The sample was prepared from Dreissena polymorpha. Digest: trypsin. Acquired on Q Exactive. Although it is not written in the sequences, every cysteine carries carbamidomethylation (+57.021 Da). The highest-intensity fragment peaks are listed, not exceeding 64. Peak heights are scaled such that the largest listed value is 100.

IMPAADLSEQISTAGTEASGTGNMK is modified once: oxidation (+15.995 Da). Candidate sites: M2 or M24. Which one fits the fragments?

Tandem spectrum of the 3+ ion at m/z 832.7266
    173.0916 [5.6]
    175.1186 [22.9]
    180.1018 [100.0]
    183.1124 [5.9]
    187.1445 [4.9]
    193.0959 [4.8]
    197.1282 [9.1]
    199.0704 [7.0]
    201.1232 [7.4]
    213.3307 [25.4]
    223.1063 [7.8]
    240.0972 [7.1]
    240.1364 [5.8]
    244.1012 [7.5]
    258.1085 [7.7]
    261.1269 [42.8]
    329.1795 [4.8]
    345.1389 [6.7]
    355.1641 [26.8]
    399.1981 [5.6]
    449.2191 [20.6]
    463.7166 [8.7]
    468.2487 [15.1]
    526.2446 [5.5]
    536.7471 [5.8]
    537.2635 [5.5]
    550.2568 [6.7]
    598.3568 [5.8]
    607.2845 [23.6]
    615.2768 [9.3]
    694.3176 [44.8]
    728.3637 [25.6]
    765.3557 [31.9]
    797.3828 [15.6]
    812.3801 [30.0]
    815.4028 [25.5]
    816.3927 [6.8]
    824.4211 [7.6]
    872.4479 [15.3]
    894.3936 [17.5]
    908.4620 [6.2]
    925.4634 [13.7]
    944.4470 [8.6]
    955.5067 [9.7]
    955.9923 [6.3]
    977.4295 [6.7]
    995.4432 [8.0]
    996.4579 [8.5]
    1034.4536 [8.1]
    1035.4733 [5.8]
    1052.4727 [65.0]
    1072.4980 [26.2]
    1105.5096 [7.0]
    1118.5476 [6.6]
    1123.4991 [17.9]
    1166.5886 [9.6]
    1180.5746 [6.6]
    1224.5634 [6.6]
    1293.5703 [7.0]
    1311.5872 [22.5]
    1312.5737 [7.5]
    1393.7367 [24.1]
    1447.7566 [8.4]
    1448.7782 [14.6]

So it is M2: IM[Oxidation]PAADLSEQISTAGTEASGTGNMK. A modification at M2 accounts for b2 at 261.1269, y7 at 694.3176 and y11 at 1052.4727, whereas one at M24 does not.

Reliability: near certain
Labelled peaks:
internal TA	173.0916
internal LS-H2O	183.1124
b2-CH4SO	197.1282
internal LS	201.1232
internal EQ-H2O	240.0972
internal PAA	240.1364
internal EQ	258.1085
b2	261.1269
internal QIS	329.1795
internal SEQ	345.1389
internal PAAD	355.1641
y4	449.2191
internal PAADL	468.2487
y5	550.2568
y6	607.2845
b6	615.2768
y7	694.3176
b7	728.3637
y8	765.3557
b8-H2O	797.3828
b8	815.4028
y9	894.3936
b9	944.4470
y10-H2O	977.4295
y10	995.4432
y11-H2O	1034.4536
y11	1052.4727
b10	1072.4980
y12-H2O	1105.5096
y12	1123.4991
y13	1224.5634
y14-H2O	1293.5703
y14	1311.5872